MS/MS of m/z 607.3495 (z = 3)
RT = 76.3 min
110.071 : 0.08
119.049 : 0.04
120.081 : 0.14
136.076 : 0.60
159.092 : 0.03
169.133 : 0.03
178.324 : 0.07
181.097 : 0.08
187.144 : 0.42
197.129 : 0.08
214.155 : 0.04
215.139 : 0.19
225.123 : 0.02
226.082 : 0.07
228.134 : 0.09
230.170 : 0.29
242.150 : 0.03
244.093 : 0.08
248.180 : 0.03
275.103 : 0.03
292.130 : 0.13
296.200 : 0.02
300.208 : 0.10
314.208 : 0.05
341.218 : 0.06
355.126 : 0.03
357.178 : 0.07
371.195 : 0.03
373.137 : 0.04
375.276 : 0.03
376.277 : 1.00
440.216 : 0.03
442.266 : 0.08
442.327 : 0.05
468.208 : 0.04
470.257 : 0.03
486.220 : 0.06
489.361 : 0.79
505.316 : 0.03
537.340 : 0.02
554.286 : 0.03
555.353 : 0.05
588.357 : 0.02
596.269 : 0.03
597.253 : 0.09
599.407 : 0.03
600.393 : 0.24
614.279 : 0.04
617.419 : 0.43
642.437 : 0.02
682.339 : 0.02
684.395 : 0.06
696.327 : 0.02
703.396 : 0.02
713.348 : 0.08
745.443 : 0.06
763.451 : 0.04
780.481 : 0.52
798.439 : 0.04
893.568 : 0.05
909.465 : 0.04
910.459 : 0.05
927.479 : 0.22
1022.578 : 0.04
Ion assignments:
- y1 +K(+229.16), 376.277
- y2 +I, 489.361
- y3 +Q, 617.419
- y4 +Y, 780.481
- y5 +I, 893.568
- b2 +TI, 215.139
- b3 +V, 314.208
- b4 +Q, 442.266
- b5 +L, 555.353
- b6 +E, 684.395
- b7 +N, 798.439
- b8 +E, 927.479
- y3-H2O, 599.407
- y3-NH3, 600.393
- y4-NH3, 763.451
- b2-H2O, 197.129
- b3-H2O, 296.200
- b5-H2O, 537.340
- b8-H2O, 909.465
- b8-NH3, 910.459
- a2, 187.144
- int QL-CO, 214.155
- int EN-H2O, 226.082
- int VQ, 228.134
- int QL, 242.150
- int EN, 244.093
- int YQ, 292.130
- int IVQ, 341.218
- int ENE-H2O, 355.126
- int LEN, 357.178
- int QLE, 371.195
- int ENE, 373.137
- int LENE, 486.220
- imm. Y, 136.076
- intact tag, 230.170
Candidate sequences:
#1 TIVQLENEIYQIK(+229.16): secure, 99%
PTMs: a TMT 6/10/11-plex tag on K13
Elemental formula: C80[13C]4H139N18[15N]O25
Precursor mass error: -1.5 ppm
Share of listed intensity explained: 82%
Protein match: Pre-mRNA-splicing factor SPF27 (BCAS2, O75934)
Precursor neutral mass: 1819.027 Da
Residues the ladder does not order: T1-I2

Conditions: Organism(s): Homo sapiens. Sample details: material: cultured cells. The digesting enzyme was trypsin. Instrument and fragmentation method: Orbitrap Fusion Lumos, HCD.